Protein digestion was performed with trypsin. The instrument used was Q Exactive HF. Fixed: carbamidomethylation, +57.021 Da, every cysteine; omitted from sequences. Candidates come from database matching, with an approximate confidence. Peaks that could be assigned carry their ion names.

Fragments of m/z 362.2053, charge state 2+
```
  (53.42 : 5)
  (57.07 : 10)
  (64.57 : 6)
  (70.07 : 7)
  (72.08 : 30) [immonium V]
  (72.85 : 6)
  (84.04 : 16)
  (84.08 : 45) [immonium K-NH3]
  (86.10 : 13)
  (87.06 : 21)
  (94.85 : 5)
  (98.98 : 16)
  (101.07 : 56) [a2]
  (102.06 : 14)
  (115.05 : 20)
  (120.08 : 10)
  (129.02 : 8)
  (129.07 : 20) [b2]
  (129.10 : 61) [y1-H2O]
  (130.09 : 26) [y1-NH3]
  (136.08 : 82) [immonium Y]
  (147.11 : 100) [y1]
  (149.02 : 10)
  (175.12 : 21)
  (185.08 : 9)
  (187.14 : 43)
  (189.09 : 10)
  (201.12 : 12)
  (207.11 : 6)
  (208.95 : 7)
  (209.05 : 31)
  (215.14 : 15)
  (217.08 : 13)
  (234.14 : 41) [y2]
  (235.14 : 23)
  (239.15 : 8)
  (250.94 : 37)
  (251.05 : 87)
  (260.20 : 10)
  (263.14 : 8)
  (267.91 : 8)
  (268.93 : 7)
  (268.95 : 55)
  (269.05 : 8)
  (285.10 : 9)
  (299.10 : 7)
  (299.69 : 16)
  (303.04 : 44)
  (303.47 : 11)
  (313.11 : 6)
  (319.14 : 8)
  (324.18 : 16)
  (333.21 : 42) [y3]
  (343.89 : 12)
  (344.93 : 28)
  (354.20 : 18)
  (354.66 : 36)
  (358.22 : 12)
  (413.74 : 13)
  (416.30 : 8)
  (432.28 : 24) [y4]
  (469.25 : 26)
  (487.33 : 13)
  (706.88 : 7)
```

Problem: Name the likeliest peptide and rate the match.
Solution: GAYVVSK (confident, 99%)